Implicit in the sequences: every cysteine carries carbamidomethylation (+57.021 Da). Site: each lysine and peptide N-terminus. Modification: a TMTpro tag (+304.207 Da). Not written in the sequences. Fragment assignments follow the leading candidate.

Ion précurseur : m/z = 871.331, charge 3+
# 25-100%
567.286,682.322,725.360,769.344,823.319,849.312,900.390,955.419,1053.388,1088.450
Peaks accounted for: 567.286 is y5+; 682.322 is y6+; 725.360 is b4-H3PO4+; 769.344 is y7+; 900.390 is y8+; 955.419 is b6-H3PO4+; 1053.388 is b6+; 1088.450 is y10+
Proposed peptide: S(+79.97)MGYDDLDY(+79.97)GMMSDYGTAR
P(correct): 75%
Other candidates: SMGY(+79.97)DDLDY(+79.97)GMMSDYGTAR (10%)
Too few site-determining ions to place the modification firmly.
From protein: Catenin delta-1 (CTNND1, O60716)

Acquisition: Species: Homo sapiens. Sample conditions: strain: Cuto28 (ROS1 fusion lung adenocarcinoma cell line); material: cells. Cleavage enzyme: trypsin. MS/MS acquired on Q Exactive.